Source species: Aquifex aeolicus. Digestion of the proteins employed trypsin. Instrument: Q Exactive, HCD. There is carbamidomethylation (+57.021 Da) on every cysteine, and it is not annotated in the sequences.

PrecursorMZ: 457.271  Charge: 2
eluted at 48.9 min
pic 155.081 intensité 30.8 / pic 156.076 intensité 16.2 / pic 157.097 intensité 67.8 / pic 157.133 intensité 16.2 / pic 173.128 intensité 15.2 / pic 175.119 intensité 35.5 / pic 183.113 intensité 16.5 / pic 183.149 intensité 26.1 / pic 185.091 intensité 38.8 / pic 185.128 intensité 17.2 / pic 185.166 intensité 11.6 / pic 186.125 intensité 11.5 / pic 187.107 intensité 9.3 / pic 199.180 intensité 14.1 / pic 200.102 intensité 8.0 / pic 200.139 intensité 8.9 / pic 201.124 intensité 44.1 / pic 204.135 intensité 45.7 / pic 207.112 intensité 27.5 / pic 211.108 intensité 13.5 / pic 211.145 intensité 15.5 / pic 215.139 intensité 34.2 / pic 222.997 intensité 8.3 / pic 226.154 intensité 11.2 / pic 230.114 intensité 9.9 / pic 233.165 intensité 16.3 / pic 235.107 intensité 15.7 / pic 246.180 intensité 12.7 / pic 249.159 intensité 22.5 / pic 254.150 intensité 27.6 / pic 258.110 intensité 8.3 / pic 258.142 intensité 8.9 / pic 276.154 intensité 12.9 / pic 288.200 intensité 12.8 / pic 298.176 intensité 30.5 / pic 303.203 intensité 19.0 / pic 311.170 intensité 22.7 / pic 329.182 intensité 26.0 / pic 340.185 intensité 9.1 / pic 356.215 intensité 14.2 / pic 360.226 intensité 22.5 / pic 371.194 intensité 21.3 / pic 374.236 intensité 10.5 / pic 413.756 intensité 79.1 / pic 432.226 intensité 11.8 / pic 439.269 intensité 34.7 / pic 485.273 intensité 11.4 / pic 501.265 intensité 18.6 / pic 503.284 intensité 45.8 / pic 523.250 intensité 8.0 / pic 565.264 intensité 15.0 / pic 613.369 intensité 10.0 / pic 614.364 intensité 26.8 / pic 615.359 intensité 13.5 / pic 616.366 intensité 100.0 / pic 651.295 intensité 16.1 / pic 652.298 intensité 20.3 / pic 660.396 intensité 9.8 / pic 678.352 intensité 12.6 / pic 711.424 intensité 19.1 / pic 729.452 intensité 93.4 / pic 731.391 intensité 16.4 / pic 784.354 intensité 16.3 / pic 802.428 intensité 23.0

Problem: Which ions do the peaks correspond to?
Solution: y2 246.180; y3 374.236; y4 503.284; y5 616.366; y6 729.452; y7++ 413.756; b2 185.091; b3 298.176; y4-H2O 485.273; a2 157.097; int. IEQ 371.194

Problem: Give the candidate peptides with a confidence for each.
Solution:
1. SPLIEQVK - confident, 99%

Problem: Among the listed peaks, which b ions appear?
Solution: b2 and b3.